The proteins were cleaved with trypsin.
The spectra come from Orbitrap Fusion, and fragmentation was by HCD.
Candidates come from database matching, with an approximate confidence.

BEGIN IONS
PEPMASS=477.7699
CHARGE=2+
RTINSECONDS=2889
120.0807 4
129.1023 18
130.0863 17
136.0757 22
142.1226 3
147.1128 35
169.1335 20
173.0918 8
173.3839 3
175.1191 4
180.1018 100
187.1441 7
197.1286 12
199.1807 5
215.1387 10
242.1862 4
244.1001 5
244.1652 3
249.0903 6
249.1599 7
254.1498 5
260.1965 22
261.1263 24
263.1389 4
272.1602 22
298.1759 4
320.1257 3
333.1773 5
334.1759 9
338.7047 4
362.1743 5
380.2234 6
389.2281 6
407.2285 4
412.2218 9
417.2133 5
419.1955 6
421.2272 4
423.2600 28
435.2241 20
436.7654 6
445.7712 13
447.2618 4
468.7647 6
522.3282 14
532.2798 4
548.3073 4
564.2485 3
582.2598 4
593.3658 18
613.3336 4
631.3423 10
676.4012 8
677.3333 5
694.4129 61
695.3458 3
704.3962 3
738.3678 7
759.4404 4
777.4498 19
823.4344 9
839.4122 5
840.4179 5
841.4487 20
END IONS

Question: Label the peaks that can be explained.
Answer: 147.1128 = y1, 260.1965 = y2, 423.2600 = y3, 522.3282 = y4, 593.3658 = y5, 694.4129 = y6, 841.4487 = y7, 421.2272 = y7++, 261.1263 = b2, 362.1743 = b3, 532.2798 = b5, 695.3458 = b6, 129.1023 = y1-H2O, 130.0863 = y1-NH3, 242.1862 = y2-H2O, 676.4012 = y6-H2O, 338.7047 = y6-H2O++, 777.4498 = y7-CH4SO, 823.4344 = y7-H2O, 389.2281 = y7-CH4SO++, 412.2218 = y7-H2O++, 197.1286 = b2-CH4SO, 298.1759 = b3-CH4SO, 631.3423 = b6-CH4SO, 677.3333 = b6-H2O, 334.1759 = a3, 445.7712 = prec-CH4SO++, 468.7647 = prec-H2O++, 173.0918 = int TA, 249.0903 = int M[Oxidation]T, 254.1498 = int TAV-H2O, 263.1389 = int VY, 272.1602 = int TAV, 320.1257 = int M[Oxidation]TA, 419.1955 = int M[Oxidation]TAV, 435.2241 = int TAVY, 447.2618 = int AVYI, 136.0757 = Y immonium

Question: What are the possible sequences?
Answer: LM[Oxidation]TAVYIK
Confidence in the match: confident, 99%
Not ruled out: nothing close

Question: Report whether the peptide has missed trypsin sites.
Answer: No missed sites.

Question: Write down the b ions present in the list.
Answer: b2, b3, b5 and b6.